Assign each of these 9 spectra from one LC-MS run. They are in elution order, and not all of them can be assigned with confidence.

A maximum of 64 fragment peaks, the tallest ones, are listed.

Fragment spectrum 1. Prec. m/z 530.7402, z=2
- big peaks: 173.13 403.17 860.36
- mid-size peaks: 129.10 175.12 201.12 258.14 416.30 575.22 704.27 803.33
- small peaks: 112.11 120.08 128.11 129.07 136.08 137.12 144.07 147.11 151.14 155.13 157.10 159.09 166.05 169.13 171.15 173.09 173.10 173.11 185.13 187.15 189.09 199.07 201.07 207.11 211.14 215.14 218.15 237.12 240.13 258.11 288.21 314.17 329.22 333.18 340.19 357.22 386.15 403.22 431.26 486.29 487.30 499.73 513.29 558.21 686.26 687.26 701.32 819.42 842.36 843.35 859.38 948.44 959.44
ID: TVGVQ[+0.9840]GDC[+125.0477]R (0.90)
Identified fragments: VG-CO internal at 129.10; VG internal at 157.10; a2 at 173.13; y1 at 175.12; b2 at 201.12; b3-H2O at 240.13; b3 at 258.14; b4 at 357.22; y2-NH3 at 386.15; y2 at 403.17; y4-NH3 at 558.21; y4 at 575.22; y5-H2O at 686.26; y5 at 704.27; y6 at 803.33; y7-H2O at 842.36; y7 at 860.36; y8 at 959.44

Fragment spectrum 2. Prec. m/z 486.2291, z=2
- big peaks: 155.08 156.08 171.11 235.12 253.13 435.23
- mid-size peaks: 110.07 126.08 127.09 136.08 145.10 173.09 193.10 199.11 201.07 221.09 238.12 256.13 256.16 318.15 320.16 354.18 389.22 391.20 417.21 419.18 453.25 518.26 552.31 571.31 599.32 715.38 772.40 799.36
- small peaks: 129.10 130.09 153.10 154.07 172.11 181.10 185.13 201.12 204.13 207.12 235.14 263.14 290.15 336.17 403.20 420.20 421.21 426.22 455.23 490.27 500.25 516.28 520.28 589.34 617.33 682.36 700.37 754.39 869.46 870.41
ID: TAC[+125.0477]SLDAR[+10.0083] (0.75); or anything else (0.25)
Identified fragments: a2 at 145.10; b2-H2O at 155.08; b2 at 173.09; y1 at 185.13; y2 at 256.16; y5 at 571.31; y6 at 799.36

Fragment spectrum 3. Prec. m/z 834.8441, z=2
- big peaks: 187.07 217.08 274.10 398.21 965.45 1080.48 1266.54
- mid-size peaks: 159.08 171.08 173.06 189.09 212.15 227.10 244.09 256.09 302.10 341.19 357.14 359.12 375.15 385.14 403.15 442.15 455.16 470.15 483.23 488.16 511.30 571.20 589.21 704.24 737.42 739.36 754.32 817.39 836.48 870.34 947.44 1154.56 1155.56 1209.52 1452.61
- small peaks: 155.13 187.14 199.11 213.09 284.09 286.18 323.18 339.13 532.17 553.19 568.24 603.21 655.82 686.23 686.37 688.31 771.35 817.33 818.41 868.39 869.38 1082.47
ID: TDGEGEDPEC[+125.0477]LGEGK[+8.0142] (0.90)
Identified fragments: y1 at 155.13; GE-CO internal at 159.08; DG internal at 173.06; GE internal at 187.07; a2 at 189.09; PE-CO internal at 199.11; y2 at 212.15; DP internal at 213.09; b2 at 217.08; PE internal at 227.10; GEG internal at 244.09; b3-H2O at 256.09; b3 at 274.10; DGE-H2O internal at 284.09; DGE internal at 302.10; y3-H2O at 323.18; y3 at 341.19; DGEG internal at 359.12; a4 at 375.15; b4-H2O at 385.14; y4 at 398.21; b4 at 403.15; b5-H2O at 442.15; PEC[+125.0477] internal at 455.16; y8++ at 483.23; y5 at 511.30; PEC[+125.0477]L internal at 568.24; b6-H2O at 571.20; b6 at 589.21; b7-H2O at 686.23; b7 at 704.24; y6 at 739.36; y7 at 868.39; y8-H2O at 947.44; y8 at 965.45; y9 at 1080.48; y10 at 1209.52; y11 at 1266.54; y13 at 1452.61

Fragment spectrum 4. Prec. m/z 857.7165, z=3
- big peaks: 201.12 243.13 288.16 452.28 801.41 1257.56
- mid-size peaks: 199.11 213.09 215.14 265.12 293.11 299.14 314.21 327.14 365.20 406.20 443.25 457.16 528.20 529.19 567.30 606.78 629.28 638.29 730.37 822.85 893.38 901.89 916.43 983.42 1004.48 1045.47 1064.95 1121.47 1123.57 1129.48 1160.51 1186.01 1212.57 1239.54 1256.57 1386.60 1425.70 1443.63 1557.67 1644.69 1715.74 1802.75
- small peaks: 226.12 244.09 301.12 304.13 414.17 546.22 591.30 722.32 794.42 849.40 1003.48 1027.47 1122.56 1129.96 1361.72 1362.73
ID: TVIEYYSASNGEPDEDAYDMR(+10)K(+8) (0.99)
Identified fragments: b2 at 201.12; PD internal at 213.09; IE-CO internal at 215.14; IE internal at 243.13; EY-CO internal at 265.12; EY internal at 293.11; YY-CO internal at 299.14; NGE internal at 301.12; b3 at 314.21; YY internal at 327.14; IEY internal at 406.20; YYS internal at 414.17; b4 at 443.25; y3 at 452.28; y4 at 567.30; y10++ at 629.28; y12++ at 722.32; y5 at 730.37; y6 at 801.41; y14++ at 822.85; y16-NH3++ at 893.38; y16++ at 901.89; y7 at 916.43; y17++ at 983.42; y8-H2O at 1027.47; y8 at 1045.47; y18++ at 1064.95; y19++ at 1129.48; y9 at 1160.51; y20++ at 1186.01; y10-H2O at 1239.54; y10 at 1257.56; y11 at 1386.60; y12 at 1443.63; y13 at 1557.67; y14 at 1644.69; y15 at 1715.74; y16 at 1802.75

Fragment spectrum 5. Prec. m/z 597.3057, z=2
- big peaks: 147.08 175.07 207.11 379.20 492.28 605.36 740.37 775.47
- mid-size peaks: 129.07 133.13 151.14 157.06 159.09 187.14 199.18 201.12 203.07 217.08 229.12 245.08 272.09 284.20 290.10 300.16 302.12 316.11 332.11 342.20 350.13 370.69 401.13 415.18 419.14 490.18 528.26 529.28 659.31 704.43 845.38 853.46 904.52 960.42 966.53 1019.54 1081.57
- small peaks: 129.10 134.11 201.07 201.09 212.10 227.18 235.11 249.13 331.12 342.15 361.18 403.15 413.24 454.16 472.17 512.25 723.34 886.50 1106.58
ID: SSDEAVILC[+125.0477]K[+4.0251] (0.90)
Identified fragments: y1-H2O at 133.13; y1-NH3 at 134.11; a2 at 147.08; y1 at 151.14; b2-H2O at 157.06; b2 at 175.07; IL-CO internal at 199.18; EA internal at 201.09; SD internal at 203.07; DE-CO internal at 217.08; IL internal at 227.18; DE internal at 245.08; b3-H2O at 272.09; AVI internal at 284.20; b3 at 290.10; EAV internal at 300.16; DEA internal at 316.11; SDE internal at 332.11; LC[+125.0477] internal at 342.15; y2-H2O at 361.18; y2 at 379.20; b4-H2O at 401.13; SDEA internal at 403.15; EAVI internal at 413.24; DEAV internal at 415.18; b4 at 419.14; b5-H2O at 472.17; b5 at 490.18; y3 at 492.28; y4 at 605.36; y5 at 704.43; y6 at 775.47; y7-H2O at 886.50; y7 at 904.52; y8 at 1019.54; y9 at 1106.58

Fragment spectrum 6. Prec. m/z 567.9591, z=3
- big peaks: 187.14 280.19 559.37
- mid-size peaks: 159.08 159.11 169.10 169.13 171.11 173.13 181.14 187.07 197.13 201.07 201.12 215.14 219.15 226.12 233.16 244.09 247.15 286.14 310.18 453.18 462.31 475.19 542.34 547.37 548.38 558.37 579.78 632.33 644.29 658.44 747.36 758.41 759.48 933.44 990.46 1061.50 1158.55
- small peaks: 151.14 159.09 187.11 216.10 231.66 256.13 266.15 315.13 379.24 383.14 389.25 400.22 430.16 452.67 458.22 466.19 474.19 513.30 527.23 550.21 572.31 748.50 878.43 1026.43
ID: TLNEADC[+125.0477]ATVPPAIR[+6.0201] (0.90)
Identified fragments: AD-CO internal at 159.08; PA internal at 169.10; TV-CO internal at 173.13; y1 at 181.14; AD internal at 187.07; a2 at 187.14; b2-H2O at 197.13; TV internal at 201.12; b2 at 215.14; NE-CO internal at 216.10; y4++ at 231.66; NE internal at 244.09; PPA internal at 266.15; y5++ at 280.19; NEA internal at 315.13; NEAD internal at 430.16; b4 at 458.22; y4 at 462.31; y5-NH3 at 542.34; y5 at 559.37; b6 at 644.29; y6 at 658.44; y7 at 759.48; b9-H2O at 1026.43

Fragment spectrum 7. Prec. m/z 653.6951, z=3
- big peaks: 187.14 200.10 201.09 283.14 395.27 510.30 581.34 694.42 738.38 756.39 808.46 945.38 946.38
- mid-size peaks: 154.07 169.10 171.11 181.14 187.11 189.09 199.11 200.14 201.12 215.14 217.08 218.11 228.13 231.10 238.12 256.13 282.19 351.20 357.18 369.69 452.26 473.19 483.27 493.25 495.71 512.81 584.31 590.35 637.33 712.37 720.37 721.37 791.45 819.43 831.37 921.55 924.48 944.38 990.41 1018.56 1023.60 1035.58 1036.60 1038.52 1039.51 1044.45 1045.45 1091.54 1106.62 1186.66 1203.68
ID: TPASINATPANINLADLTR(+6) (0.99)
Identified fragments: PA internal at 169.10; a2 at 171.11; y1 at 181.14; LT-CO internal at 187.14; b2 at 199.11; IN-CO internal at 200.14; SI internal at 201.12; LT internal at 215.14; IN internal at 228.13; PAS-H2O internal at 238.12; PAS internal at 256.13; y2 at 282.19; PAN internal at 283.14; b4 at 357.18; y3 at 395.27; b5-H2O at 452.26; y4 at 510.30; y5 at 581.34; b6 at 584.31; b7-H2O at 637.33; y6 at 694.42; b8-H2O at 738.38; b8 at 756.39; y7-NH3 at 791.45; y7 at 808.46; y8 at 921.55; b10 at 924.48; y9-NH3 at 1018.56; y9 at 1035.58; b11 at 1038.52; y10 at 1106.62; y11-NH3 at 1186.66; y11 at 1203.68

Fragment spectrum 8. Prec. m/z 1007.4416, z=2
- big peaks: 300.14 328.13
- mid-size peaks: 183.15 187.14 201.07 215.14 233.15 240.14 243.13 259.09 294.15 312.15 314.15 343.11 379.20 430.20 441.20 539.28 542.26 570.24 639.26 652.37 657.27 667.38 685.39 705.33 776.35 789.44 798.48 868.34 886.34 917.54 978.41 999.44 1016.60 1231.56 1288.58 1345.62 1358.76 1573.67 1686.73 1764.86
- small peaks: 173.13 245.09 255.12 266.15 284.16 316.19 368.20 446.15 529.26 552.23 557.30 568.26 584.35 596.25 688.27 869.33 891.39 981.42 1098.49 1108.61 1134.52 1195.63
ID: C[+125.0477]VIC[+125.0477]GGPGVSDAYYC[+125.0477]K[+4.0251] (0.90)
Identified fragments: a1 at 201.07; a2 at 300.14; b2 at 328.13; C[+125.0477]GG internal at 343.11; y2 at 379.20; y3 at 542.26; y4 at 705.33; y5 at 776.35; y6 at 891.39; y7 at 978.41; y9 at 1134.52; y10 at 1231.56; y11 at 1288.58; y12 at 1345.62; y13 at 1573.67; y14 at 1686.73

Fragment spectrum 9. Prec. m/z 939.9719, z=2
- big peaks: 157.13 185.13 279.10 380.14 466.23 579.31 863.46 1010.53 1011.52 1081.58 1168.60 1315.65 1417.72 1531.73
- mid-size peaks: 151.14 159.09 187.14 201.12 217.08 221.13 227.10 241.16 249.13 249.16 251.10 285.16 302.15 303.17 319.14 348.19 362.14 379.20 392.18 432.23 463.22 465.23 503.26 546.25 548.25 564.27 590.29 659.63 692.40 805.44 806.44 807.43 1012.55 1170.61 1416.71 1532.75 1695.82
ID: ALYDTFSAFGNILSC[+125.0477]K[+4.0251] (0.90)
Identified fragments: y1 at 151.14; a2 at 157.13; b2 at 185.13; LS internal at 201.12; DT internal at 217.08; TF-CO internal at 221.13; TF internal at 249.13; YD-CO internal at 251.10; YD internal at 279.10; GNI internal at 285.16; FGN internal at 319.14; b3 at 348.19; YDT-H2O internal at 362.14; y2 at 379.20; YDT internal at 380.14; LYD internal at 392.18; FGNI internal at 432.23; b4 at 463.22; y3 at 466.23; b5-H2O at 546.25; b5 at 564.27; y4 at 579.31; y5 at 692.40; y6 at 806.44; y7 at 863.46; y8 at 1010.53; y9 at 1081.58; y10 at 1168.60; y11 at 1315.65; y12 at 1416.71; y12 iso1 at 1417.72; y13 at 1531.73

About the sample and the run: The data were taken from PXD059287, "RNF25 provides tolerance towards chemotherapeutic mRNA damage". The sample was sourced from Homo sapiens. The study asks how cells tolerate RNA damage caused by the chemotherapeutic nucleoside analogue azacytidine, and identifies RNF25 as a resistance factor and GCN1/GCN2 as mediators of the integrated stress response. Triple-SILAC-labelled HAP1 cells of different genotypes (control AAVS, RNF25, GCN1 or GCN2 knockout) were treated with cytidine or azacytidine for 4 hours. Labels were pooled, and ubiquitylome (diGly) and phosphoproteome enrichments were analysed. Sample conditions: strain: HAP1; material: cells; dose: 5 µM; time: 4 hours; extract: diGly (ubiquitin remnant) peptide enrichment. Digest: trypsin. The instrument was Q Exactive Plus, and the fragmentation method was HCD.